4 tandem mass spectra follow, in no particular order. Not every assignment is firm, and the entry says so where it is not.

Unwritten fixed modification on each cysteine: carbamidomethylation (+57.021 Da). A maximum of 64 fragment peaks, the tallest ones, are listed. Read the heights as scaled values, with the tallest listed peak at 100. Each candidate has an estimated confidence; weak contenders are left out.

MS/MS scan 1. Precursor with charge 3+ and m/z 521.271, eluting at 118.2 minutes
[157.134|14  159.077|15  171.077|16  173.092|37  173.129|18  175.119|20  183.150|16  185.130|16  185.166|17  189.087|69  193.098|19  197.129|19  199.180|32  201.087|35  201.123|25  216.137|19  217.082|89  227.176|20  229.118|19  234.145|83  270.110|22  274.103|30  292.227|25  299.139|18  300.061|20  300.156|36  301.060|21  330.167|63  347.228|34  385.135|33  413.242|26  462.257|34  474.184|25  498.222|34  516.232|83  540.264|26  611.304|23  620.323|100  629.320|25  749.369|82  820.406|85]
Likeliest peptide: SELIDAIAESADISK (0.99)
Bond coverage: 9 of 14
Peaks accounted for:
* 234.145 = y(2)+
* 347.228 = y(3)+
* 462.257 = y(4)+
* 620.323 = y(6)+
* 749.369 = y(7)+
* 820.406 = y(8)+
* 217.082 = b(2)+
* 330.167 = b(3)+
* 629.320 = b(6)+
* 216.137 = y(2)-H2O+
* 540.264 = b(5)-H2O+
* 611.304 = b(6)-H2O+
* 189.087 = a(2)+
* 157.134 = internal AI-CO
* 159.077 = internal SA
* 173.092 = internal AE-CO
* 173.129 = internal IS-CO
* 185.130 = internal AI
* 199.180 = internal LI-CO
* 201.087 = internal AE
* 201.123 = internal IS
* 227.176 = internal LI
* 229.118 = internal ID
* 274.103 = internal SAD
* 300.156 = internal IDA
* 413.242 = internal LIDA

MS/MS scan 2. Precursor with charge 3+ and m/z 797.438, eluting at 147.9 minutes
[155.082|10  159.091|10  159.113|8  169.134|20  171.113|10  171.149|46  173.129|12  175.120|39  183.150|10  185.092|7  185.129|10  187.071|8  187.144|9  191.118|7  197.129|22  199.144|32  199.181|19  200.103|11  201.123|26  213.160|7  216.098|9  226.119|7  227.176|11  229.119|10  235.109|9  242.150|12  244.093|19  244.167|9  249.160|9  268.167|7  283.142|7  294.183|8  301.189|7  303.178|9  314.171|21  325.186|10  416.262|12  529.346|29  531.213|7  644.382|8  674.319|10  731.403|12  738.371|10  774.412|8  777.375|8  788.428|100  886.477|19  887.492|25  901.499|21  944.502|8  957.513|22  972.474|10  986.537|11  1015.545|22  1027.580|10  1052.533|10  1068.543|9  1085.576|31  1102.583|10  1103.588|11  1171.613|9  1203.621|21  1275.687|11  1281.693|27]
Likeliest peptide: VVDFTNTIIIATSNLGSDIIQR (0.99)
Bond coverage: 13 of 21
Peaks accounted for:
* 175.120 = y(1)+
* 303.178 = y(2)+
* 416.262 = y(3)+
* 529.346 = y(4)+
* 731.403 = y(6)+
* 788.428 = y(7)+
* 901.499 = y(8)+
* 1015.545 = y(9)+
* 1102.583 = y(10)+
* 1203.621 = y(11)+
* 199.144 = b(2)+
* 314.171 = b(3)+
* 777.375 = b(7)+
* 171.149 = a(2)+
* 171.113 = internal LG
* 185.129 = internal IA
* 199.181 = internal II-CO
* 201.123 = internal DI-CO
* 216.098 = internal TN
* 227.176 = internal II
* 229.119 = internal DI
* 242.150 = internal IQ
* 1103.588 = y(10)+ iso1
Probably mixed in: AGADPVQAAFVQFFK/2 at m/z 798.42, with b(3)+ 200.103, y(2)+ 294.183, y(7)+ 886.477, y(8)+ 957.513, y(9)+ 1085.576, y(11)+ 1281.693

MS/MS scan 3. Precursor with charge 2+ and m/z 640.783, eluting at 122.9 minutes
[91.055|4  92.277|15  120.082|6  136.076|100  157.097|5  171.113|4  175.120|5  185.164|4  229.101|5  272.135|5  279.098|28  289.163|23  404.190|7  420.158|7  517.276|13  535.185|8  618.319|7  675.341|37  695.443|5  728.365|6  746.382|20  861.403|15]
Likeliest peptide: NDASM(ox)ANGKSNR (0.40); another sequence or form (0.60)
Peaks accounted for:
* 175.120 = y(1)+
* 289.163 = y(2)+
* 675.341 = y(6)+
* 746.382 = y(7)+
* 535.185 = b(5)+
* 272.135 = y(2)-NH3+
* 728.365 = y(7)-H2O+
* 420.158 = internal SM(ox)AN

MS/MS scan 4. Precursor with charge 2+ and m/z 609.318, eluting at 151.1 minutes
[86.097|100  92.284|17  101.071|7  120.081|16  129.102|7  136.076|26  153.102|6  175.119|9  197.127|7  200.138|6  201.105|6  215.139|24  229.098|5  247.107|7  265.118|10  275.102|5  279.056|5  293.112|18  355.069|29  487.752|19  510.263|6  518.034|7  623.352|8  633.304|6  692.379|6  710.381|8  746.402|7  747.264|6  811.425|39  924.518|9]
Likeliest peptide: TLEQLSHYAR (0.75); another sequence or form (0.25)
Peaks accounted for:
* 175.119 = y(1)+
* 633.304 = y(5)+
* 746.402 = y(6)+
* 215.139 = b(2)+
* 197.127 = b(2)-H2O+
* 86.097 = Imm-L/I
* 101.071 = Imm-Q
* 136.076 = Imm-Y

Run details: Enzyme used for proteolysis: trypsin. Instrument = Q Exactive.